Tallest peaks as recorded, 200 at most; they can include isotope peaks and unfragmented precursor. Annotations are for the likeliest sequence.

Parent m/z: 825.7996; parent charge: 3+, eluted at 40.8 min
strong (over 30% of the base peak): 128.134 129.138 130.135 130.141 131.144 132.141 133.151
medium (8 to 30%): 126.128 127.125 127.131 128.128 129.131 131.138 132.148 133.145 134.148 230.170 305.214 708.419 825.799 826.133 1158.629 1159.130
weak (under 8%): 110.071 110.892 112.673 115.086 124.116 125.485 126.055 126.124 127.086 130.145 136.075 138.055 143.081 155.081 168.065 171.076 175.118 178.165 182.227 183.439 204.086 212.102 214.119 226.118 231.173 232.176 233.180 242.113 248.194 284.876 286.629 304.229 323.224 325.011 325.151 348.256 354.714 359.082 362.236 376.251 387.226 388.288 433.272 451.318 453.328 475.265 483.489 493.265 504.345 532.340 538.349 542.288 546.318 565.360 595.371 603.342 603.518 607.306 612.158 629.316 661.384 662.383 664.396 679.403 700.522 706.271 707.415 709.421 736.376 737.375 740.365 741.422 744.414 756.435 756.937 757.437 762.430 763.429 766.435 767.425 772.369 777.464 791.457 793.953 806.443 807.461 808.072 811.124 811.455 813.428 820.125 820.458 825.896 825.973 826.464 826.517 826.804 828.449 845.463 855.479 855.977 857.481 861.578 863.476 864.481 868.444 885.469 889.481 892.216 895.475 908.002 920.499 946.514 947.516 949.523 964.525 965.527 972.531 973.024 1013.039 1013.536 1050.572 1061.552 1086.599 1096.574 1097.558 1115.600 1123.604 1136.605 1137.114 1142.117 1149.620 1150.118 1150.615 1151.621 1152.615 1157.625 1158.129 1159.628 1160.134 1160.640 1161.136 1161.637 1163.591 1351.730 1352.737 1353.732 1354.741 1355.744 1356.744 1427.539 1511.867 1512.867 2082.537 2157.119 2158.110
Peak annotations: 451.318 (y1), 565.360 (y2), 679.403 (y3), 766.435 (y4), 895.475 (y5), 664.396 (y6²⁺), 1511.867 (y8), 756.435 (y8²⁺), 857.481 (y10²⁺), 908.002 (y11²⁺), 972.531 (y12²⁺), 1050.572 (y14²⁺), 376.251 (b1), 433.272 (b2), 532.340 (b3), 661.384 (b4), 762.430 (b5), 863.476 (b6), 964.525 (b7), 855.479 (b11²⁺), 1013.039 (b14²⁺), 744.414 (b5-H2O), 845.463 (b6-H2O), 946.514 (b7-H2O), 348.256 (a1), 504.345 (a3), 820.125 (precursor-NH3³⁺), 825.799 (precursor³⁺), 763.429 (K[+304.2071]Q[+0.9840]SN internal), 947.516 (PSK[+304.2071]Q[+0.9840]SN internal), 305.214 (whole tag), 126.124 (reporter ion), 126.128 (reporter ion), 127.125 (reporter ion), 127.131 (reporter ion), 128.128 (reporter ion), 128.134 (reporter ion), 129.131 (reporter ion), 129.138 (reporter ion), 130.135 (reporter ion), 130.141 (reporter ion), 130.145 (reporter ion), 131.138 (reporter ion), 131.144 (reporter ion), 132.141 (reporter ion), 132.148 (reporter ion), 133.145 (reporter ion), 133.151 (reporter ion), 134.148 (reporter ion), 662.383 (b4 13C), 756.937 (y8²⁺ 13C), 757.437 (y8²⁺ 13C2), 820.458 (precursor-NH3³⁺ 13C), 826.133 (precursor³⁺ 13C), 826.464 (precursor³⁺ 13C2), 826.804 (precursor³⁺ 13C3), 855.977 (b11²⁺ 13C), 864.481 (b6 13C), 965.527 (b7 13C), 973.024 (y12²⁺ 13C), 1013.536 (b14²⁺ 13C), 1512.867 (y8 13C)
Rank 1: [+304.2071]-AGVETTTPSK[+304.2071]Q[+0.9840]SNNK[+304.2071] (prob. 0.99)
Modifications: a TMTpro tag on the N-terminus, a TMTpro tag on K10, deamidation on Q11 and a TMTpro tag on K15
Formula: C87[13C]21H182N22[15N]6O36
Error: -1.1 ppm
Explained intensity: 75%
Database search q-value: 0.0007
Measured neutral mass: 2474.377 Da

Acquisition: The sample analysed here came from Homo sapiens. Proteolytic enzyme: trypsin. Precursors were fragmented using HCD; instrument: Orbitrap Exploris 480.